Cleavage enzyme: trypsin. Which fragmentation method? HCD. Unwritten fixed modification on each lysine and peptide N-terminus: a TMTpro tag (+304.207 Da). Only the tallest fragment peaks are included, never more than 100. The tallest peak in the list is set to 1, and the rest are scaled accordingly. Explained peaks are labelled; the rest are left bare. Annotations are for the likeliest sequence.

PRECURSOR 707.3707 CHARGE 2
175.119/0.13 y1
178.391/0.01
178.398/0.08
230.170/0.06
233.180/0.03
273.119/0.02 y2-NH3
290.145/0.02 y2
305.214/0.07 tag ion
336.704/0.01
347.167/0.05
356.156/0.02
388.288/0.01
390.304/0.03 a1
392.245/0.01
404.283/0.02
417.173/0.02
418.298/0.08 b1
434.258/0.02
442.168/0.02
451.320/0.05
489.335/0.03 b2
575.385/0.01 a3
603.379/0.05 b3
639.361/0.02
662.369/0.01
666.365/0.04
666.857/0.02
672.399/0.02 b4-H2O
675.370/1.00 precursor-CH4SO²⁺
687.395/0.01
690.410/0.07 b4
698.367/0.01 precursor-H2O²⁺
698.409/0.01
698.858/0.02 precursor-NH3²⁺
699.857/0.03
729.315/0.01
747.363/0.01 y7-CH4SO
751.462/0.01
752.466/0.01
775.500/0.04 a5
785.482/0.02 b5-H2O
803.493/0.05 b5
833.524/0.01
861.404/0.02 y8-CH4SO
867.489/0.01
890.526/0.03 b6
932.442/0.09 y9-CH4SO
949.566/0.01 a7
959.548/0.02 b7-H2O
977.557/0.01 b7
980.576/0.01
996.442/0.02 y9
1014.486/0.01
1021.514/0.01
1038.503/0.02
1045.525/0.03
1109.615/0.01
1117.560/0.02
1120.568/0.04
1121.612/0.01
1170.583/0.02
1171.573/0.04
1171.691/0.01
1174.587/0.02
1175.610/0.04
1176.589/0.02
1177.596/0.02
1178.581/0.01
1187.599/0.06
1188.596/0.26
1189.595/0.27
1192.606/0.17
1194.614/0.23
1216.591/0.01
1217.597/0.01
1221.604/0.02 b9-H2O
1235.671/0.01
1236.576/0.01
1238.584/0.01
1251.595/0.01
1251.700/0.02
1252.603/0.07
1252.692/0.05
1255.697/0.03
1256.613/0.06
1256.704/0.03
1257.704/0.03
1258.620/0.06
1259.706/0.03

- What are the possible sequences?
  1. LANSISSM[Oxidation]DR 99%